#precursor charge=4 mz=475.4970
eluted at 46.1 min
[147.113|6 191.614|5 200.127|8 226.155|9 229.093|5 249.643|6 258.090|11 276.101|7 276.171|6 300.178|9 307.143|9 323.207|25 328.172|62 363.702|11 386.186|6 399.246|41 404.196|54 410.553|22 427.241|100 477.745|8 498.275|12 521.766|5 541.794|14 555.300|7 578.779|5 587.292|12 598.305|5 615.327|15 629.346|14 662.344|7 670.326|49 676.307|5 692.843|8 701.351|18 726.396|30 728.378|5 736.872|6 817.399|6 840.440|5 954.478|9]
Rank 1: RGNVAGDFKNNPPKPC[Carbamidomethyl]K
Est. probability: 0.99
Other contenders: nothing close
PTMs: carbamidomethylation on C16
Error: +0.4 ppm
Explained intensity: 93%
Backbone bonds with an ion: 13 of 16
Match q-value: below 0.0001
Precursor neutral mass: 1897.959 Da
Order taken from the database: R1-N3, P13-K14
Assignments: 427.241 -> b4, 328.172 -> b3, 404.196 -> y3, 670.326 -> b7, 399.246 -> a4, 726.396 -> y6, 323.207 -> internal-PPK, 410.553 -> y10+++, 701.351 -> y12++, 615.327 -> y10++, 629.346 -> y5, 541.794 -> y9++, 587.292 -> b11++, 498.275 -> b5, 363.702 -> y6++, 258.090 -> internal-PC[Carbamidomethyl], 226.155 -> internal-PK, 307.143 -> y2, 954.478 -> y8, 300.178 -> a3, 477.745 -> y8++, 692.843 -> y12-NH3++, 555.300 -> b6, 276.171 -> internal-FK, 386.186 -> y3-H2O, 736.872 -> y13++, 249.643 -> b5++, 147.113 -> y1, 817.399 -> b8, 578.779 -> b11-NH3++, 229.093 -> internal-NN, 840.440 -> y7

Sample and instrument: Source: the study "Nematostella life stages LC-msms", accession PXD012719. The sample was obtained from Nematostella vectensis. Proteins were cut into peptides with trypsin. Setup: Q Exactive, HCD.